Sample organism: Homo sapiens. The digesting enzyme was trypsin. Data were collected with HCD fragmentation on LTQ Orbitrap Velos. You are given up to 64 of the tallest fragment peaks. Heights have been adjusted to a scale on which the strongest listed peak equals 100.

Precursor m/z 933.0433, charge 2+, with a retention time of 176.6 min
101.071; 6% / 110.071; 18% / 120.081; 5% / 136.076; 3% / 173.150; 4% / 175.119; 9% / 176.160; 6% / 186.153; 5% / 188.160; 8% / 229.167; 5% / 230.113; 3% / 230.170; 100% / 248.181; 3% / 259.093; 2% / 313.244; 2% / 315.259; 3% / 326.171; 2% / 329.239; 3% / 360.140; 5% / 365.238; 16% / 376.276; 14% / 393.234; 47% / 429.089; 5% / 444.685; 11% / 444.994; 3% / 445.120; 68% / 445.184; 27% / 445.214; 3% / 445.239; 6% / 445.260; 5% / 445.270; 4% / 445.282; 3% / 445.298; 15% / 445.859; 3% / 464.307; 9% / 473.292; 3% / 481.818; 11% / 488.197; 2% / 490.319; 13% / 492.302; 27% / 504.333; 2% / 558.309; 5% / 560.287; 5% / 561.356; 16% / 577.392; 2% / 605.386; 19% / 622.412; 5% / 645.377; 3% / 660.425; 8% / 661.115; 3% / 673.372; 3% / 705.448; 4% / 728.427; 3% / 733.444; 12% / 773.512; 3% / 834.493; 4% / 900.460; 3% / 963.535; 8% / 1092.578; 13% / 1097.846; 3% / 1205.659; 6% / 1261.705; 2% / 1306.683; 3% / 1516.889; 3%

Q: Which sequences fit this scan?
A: [TMT6plex]-YVLQTEELVANK[TMT6plex]
Est. probability: 0.99

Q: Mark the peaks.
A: Imm-Q = 101.071, Imm-Y = 136.076, intact tag = 230.170, internal TEE = 360.140, a1 = 365.238, y1 = 376.276, b1 = 393.234, a2 = 464.307, y2-NH3 = 473.292, internal QTEE = 488.197, y2 = 490.319, b2 = 492.302, y8-NH3^2+ = 558.309, y3 = 561.356, a3 = 577.392, b3 = 605.386, y4 = 660.425, a4 = 705.448, b4 = 733.444, y5 = 773.512, b5 = 834.493, b6 = 963.535, b7 = 1092.578, b8 = 1205.659

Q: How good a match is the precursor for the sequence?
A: Calculation gives m/z 933.0429, hence an error of +0.5 ppm.

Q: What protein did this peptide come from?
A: Semenogelin-1 (SEMG1, P04279), residues 194 to 205.

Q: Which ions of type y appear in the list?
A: y1, y2, y3, y4 and y5.

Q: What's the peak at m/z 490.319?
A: m/z 490.319 is identified as y2, representing the last 2 residues (NK), charge 1+.